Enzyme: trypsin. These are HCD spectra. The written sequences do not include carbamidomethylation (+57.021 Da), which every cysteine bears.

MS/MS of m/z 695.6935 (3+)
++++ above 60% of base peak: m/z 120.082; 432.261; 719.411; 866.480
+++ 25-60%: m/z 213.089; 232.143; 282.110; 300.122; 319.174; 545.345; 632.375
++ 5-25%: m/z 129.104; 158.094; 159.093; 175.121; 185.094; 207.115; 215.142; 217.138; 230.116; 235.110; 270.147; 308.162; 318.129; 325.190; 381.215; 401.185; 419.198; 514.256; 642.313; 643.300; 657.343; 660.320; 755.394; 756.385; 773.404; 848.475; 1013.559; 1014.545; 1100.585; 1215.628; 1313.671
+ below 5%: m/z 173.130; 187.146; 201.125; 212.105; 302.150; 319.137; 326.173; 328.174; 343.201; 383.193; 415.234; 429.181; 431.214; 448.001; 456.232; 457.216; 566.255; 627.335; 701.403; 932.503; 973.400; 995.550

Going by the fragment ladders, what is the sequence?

Neutral mass 2084.059 Da (precursor m/z 695.6935, 3+).

With water plus a proton (19.018) as the starting point, the y ladder from the C-terminus reads:
y1 175.121: +156.103 = R
y2 232.143: +57.022 = G
y3 319.174: +87.031 = S
y4 432.261: +113.087 = L/I
y5 545.345: +113.084 = L/I
y6 632.375: +87.030 = S
y7 719.411: +87.036 = S
y8 866.480: +147.069 = F
y9 1013.559: +147.079 = F
y10 1100.585: +87.026 = S
From the last y ion up to MH+: 984.48 = residues left unassigned

b ladder from the N-terminus, baseline proton = 1.007:
b2 230.116: +229.109 = a gap, perhaps Q + T
b3 343.201: +113.085 = L/I
b5 660.320: +317.119 = a gap, perhaps M + W
b6 773.404: +113.084 = L/I

Given the precursor mass, the b ion at 773.404 and the y ion at 1100.585 break bonds that are 212.08 apart: a gap, perhaps D + P

That gives [229.109 Da]L[317.119 Da]L[212.08 Da]SFFSSLLSGR; these steps do not settle the rest. L is written for L/I.

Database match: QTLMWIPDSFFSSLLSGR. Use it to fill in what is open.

- QT: calculated 229.106, observed 229.109
- MW: calculated 317.120, observed 317.119
- PD: calculated 212.080, observed 212.08
The peptide's calculated mass is 2084.040 Da.

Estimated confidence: confident, 99%
Peak labels: 120.082 (immonium F); 158.094 (y1-NH3); 159.093 (immonium W); 173.130 (internal SL-CO); 175.121 (y1); 187.146 (internal TL-CO); 201.125 (internal SL); 207.115 (internal SF-CO); 212.105 (b2-H2O); 213.089 (b2-NH3); 215.142 (internal TL); 230.116 (b2); 232.143 (y2); 235.110 (internal SF); 282.110 (internal PDS-H2O); 300.122 (internal PDS); 302.150 (y3-NH3); 318.129 (internal MW); 319.174 (y3); 325.190 (b3-H2O); 326.173 (b3-NH3); 343.201 (b3); 415.234 (y4-NH3); 431.214 (internal LMW); 432.261 (y4); 456.232 (b4-H2O); 457.216 (b4-NH3); 545.345 (y5); 632.375 (y6); 642.313 (b5-H2O); 643.300 (b5-NH3); 660.320 (b5); 701.403 (y7-H2O); 719.411 (y7); 755.394 (b6-H2O); 756.385 (b6-NH3); 773.404 (b6); 848.475 (y8-H2O); 866.480 (y8); 1013.559 (y9); 1100.585 (y10)